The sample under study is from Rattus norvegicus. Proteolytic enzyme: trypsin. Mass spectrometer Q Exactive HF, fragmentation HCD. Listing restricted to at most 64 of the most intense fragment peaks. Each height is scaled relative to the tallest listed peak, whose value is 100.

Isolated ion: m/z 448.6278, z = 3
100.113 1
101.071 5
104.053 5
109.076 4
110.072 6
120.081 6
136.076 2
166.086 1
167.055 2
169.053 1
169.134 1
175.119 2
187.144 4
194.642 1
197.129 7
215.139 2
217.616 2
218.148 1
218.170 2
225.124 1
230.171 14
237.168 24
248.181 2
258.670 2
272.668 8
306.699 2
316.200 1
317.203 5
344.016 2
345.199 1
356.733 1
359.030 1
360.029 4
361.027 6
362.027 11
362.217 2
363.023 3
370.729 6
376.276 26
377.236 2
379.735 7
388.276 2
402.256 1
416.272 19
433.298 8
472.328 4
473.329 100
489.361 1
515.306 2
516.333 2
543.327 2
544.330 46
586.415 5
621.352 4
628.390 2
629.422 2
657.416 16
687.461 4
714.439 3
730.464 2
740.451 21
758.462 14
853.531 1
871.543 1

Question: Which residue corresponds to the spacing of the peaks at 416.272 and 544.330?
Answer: Between the peaks lies a gap of 128.058, matching glutamine (Q), for which the residue mass is 128.059.

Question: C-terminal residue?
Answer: Lysine (K).

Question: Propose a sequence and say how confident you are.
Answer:
1. [TMT6plex]-SVQITLPK[TMT6plex], 99%

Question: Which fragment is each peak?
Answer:
ion	m/z
y1	376.276
y2	473.329
y2^2+	237.168
y3	586.415
y4	687.461
b1	317.203
b2	416.272
b3	544.330
b4	657.416
b5	758.462
b6	871.543
b5-18	740.451
b6-18	853.531
a2	388.276
a3	516.333
a4	629.422
a5	730.464
int(IT-28)	187.144
int(IT-18)	197.129
int(IT)	215.139
imm. Q	101.071
tag ion	230.171

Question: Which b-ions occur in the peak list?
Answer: b1, b2, b3, b4, b5 and b6.

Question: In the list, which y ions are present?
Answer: y1, y2, y3 and y4.

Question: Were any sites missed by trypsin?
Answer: No missed sites.